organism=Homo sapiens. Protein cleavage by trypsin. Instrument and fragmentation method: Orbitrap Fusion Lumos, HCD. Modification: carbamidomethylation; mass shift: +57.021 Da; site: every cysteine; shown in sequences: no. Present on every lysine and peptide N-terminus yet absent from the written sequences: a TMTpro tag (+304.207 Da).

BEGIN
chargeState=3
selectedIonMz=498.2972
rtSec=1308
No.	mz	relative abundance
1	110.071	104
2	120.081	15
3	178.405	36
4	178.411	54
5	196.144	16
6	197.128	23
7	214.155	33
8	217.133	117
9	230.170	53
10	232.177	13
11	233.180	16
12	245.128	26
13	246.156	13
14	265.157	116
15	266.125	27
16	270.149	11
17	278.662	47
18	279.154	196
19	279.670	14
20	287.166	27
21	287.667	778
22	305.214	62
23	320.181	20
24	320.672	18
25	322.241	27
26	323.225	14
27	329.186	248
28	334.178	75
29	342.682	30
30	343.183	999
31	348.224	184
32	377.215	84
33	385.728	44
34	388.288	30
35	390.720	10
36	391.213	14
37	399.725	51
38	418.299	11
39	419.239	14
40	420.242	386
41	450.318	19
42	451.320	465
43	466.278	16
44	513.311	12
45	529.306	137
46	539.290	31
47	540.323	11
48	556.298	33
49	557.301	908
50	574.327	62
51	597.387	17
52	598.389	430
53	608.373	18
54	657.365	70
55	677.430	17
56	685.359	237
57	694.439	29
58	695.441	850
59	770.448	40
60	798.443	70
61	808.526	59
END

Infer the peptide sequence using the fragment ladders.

The neutral mass calculated from the precursor m/z 498.2972 and charge 3+ is 1491.870 Da.

The y series goes from the C-terminus, and its starting value is water plus a proton (19.018):
y1 451.320: +432.302 = K(+304.21)
y2 598.389: +147.069 = F
y3 695.441: +97.052 = P
y4 808.526: +113.085 = L/I
Difference between MH+ and the last y ion: 684.35 = unidentified residues

b series, read from the N-terminus, starting from a proton (1.007):
b1 420.242: +419.235 = D with the terminal +304.21
b2 557.301: +137.059 = H
b3 685.359: +128.058 = Q
b4 798.443: +113.084 = L/I
From the end of the b ladder to the whole peptide (MH+, less water): 676.42 = unidentified residues

The assignment is DHQLPFK, and calculation gives its mass as 1491.869 Da. Note that the steps do not separate L from I.

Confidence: confident, 99%
Peak annotations: 451.320: y(1), 598.389: y(2), 695.441: y(3), 348.224: y(3)^2, 808.526: y(4), 420.242: b(1), 557.301: b(2), 279.154: b(2)^2, 685.359: b(3), 343.183: b(3)^2, 798.443: b(4), 399.725: b(4)^2, 677.430: y(3)-18, 539.290: b(2)-18, 270.149: b(2)-18^2, 334.178: b(3)-18^2, 390.720: b(4)-18^2, 391.213: b(4)-17^2, 529.306: a(2), 657.365: a(3), 770.448: a(4), 217.133: internal-PF-28, 245.128: internal-PF, 266.125: internal-HQ, 110.071: imm(H), 120.081: imm(F), 305.214: intact tag